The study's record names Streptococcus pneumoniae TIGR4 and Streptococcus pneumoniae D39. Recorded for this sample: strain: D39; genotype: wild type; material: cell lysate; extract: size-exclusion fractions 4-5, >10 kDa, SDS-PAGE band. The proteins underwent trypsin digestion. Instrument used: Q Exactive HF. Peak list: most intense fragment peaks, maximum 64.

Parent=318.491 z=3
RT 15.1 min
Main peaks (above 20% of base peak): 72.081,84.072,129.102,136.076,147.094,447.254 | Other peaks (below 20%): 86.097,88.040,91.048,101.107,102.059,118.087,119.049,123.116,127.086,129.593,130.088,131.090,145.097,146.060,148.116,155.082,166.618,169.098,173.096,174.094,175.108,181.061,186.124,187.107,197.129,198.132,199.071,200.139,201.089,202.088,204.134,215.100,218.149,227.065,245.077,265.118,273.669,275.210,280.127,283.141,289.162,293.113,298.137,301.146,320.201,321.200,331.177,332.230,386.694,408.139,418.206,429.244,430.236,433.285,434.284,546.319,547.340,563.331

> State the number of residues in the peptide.
The peptide has 8 residues.

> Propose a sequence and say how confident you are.
YEDVDGKK
Reliability: 99%
Competing matches: none

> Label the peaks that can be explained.
72.08: immonium V | 88.04: immonium D | 101.11: immonium K | 129.10: y1-H2O | 129.59: y2-NH3^2 | 130.09: y1-NH3 | 131.09: y1-NH3 iso1 | 136.08: immonium Y | 166.62: y3^2 | 265.12: a2 | 273.67: y5^2 | 275.21: y2 | 293.11: b2 | 331.18: y6^2 | 332.23: y3 | 386.69: y7-H2O^2 | 408.14: b3 | 429.24: y4-H2O | 430.24: y4-NH3 | 447.25: y4 | 546.32: y5

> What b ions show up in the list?
b2 and b3.

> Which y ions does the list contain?
y2, y3, y4, y5 and y6.